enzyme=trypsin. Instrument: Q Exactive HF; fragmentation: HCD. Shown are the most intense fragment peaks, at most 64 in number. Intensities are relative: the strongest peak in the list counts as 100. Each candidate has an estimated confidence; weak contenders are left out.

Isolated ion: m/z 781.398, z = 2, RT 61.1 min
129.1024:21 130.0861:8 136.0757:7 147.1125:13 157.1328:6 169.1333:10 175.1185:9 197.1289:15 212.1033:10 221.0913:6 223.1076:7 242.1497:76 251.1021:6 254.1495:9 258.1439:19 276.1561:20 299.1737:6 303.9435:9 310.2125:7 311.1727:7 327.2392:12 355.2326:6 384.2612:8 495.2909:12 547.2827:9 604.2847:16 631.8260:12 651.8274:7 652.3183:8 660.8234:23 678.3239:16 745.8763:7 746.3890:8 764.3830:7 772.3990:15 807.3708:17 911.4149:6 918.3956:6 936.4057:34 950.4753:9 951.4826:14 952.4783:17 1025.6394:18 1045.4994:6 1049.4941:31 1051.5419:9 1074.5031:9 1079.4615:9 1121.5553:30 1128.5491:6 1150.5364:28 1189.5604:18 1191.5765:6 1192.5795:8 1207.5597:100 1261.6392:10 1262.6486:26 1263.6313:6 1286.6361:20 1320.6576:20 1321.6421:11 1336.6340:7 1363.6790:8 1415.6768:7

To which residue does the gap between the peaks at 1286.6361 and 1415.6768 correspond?
A residue mass of 129.0426, that of glutamate (E), matches the observed gap of 129.0407.

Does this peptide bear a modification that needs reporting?
None to report.

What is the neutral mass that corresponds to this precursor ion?
Result 1560.781 Da; calc: (m/z − 1.00728) × 2.

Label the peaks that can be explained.
147.1125 → y1
276.1561 → y2
547.2827 → y4
678.3239 → y5
807.3708 → y6
936.4057 → y7
1049.4941 → y8
1150.5364 → y9
1207.5597 → y10
604.2847 → y10++
1320.6576 → y11
660.8234 → y11++
745.8763 → y13++
242.1497 → b3
355.2326 → b4
1286.6361 → b12
1415.6768 → b13
129.1024 → y1-H2O
130.0861 → y1-NH3
258.1439 → y2-H2O
918.3956 → y7-H2O
1189.5604 → y10-H2O
651.8274 → y11-H2O++
652.3183 → y11-NH3++
495.2909 → b6-H2O
327.2392 → a4
772.3990 → precursor-H2O++

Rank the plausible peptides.
AGLLGTLEEMRDEK
Match confidence: 0.99

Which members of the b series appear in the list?
b3, b4, b12 and b13.

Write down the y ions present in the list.
y1, y2, y4, y5, y6, y7, y8, y9, y10, y11 and y13.